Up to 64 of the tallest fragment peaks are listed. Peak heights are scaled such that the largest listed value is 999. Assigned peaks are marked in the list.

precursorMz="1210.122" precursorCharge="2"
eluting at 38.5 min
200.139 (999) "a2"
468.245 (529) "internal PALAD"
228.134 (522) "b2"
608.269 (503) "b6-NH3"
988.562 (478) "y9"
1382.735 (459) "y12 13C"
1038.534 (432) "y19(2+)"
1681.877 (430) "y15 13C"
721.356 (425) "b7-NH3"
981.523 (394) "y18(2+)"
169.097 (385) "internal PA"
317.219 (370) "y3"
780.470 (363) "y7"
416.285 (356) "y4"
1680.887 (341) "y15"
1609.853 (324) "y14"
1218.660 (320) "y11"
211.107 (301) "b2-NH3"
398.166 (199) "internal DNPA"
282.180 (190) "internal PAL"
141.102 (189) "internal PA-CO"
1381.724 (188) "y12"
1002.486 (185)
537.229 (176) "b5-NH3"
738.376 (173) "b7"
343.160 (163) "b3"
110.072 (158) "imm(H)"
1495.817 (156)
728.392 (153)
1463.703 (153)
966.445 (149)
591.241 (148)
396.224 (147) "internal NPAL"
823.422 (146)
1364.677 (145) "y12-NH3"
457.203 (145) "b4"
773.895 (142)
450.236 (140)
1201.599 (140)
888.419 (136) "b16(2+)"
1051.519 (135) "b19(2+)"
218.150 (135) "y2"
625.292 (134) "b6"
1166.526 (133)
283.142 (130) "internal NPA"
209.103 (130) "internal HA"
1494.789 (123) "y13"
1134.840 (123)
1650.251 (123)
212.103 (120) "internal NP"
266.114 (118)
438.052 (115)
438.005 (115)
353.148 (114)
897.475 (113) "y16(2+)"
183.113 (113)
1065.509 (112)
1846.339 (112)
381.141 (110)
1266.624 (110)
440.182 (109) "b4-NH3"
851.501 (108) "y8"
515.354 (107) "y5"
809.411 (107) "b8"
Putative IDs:
#1 NIDNPALADIYTEHAHQVVVAK as its M+1 isotope (90%)
Mods: none | Chemical formula: C107H168N30O34 | Bond coverage: 17 of 21 | From protein: WD repeat-containing protein 1 (WDR1, O75083) | Residues: 44-65 | Species: Homo sapiens | Measured neutral mass: 2418.229 Da (M+1 peak)

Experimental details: The sample analysed here came from Homo sapiens. Proteolytic enzyme: trypsin. Acquired with HCD fragmentation.